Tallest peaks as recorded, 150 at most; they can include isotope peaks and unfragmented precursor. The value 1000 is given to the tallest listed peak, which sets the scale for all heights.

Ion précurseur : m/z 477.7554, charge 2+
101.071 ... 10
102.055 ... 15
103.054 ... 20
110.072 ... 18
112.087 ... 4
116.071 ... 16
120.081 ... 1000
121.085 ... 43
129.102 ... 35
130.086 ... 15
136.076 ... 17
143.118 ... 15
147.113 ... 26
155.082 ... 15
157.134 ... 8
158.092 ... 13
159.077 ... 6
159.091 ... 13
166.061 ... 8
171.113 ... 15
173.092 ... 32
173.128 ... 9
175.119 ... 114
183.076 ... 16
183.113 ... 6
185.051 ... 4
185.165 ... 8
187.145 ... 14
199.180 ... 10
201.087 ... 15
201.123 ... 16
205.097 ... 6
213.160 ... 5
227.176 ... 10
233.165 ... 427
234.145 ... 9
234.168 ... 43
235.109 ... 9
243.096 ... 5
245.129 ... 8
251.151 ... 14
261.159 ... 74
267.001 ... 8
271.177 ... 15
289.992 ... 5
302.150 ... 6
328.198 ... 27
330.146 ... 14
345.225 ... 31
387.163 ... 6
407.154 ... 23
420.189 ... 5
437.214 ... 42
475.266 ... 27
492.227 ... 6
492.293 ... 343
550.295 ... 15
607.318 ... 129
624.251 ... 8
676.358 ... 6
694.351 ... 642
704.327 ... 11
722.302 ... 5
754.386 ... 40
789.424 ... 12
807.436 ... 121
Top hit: FLSDFGIR
Posterior probability: 98%
Theoretical neutral mass: 953.4971 Da
Share of listed intensity explained: 85%
Bond coverage: 6 of 7
Peak annotations: 175.119 = y1+ | 345.225 = y3+ | 492.293 = y4+ | 607.318 = y5+ | 694.351 = y6+ | 807.436 = y7+ | 261.159 = b2+ | 158.092 = y1-NH3+ | 271.177 = y2-NH3+ | 328.198 = y3-NH3+ | 475.266 = y4-NH3+ | 789.424 = y7-H2O+ | 233.165 = a2+ | 143.118 = internal GI-CO | 171.113 = internal GI | 173.128 = internal LS-CO | 183.113 = internal LS-H2O | 201.123 = internal LS | 205.097 = internal FG | 407.154 = internal SDFG | 112.087 = R-NH3 immonium | 120.081 = F immonium | 121.085 = F immonium iso1 | 234.168 = a2+ iso1

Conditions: Material from Danio rerio was analysed. The study tests how loss of Opa1, the gene behind autosomal optic atrophy, affects mitochondrial proteins in vivo, using zebrafish opa1 crispant larvae. Heads of opa1 crispant and buffer-injected control larvae at about 123 hours post fertilisation were compared by label-free proteomics. Sample details: material: larval heads. Peptides were produced with trypsin as the protease. Instrument used: Q Exactive. The software merged each recognised isotope cluster into one peak at charge 1.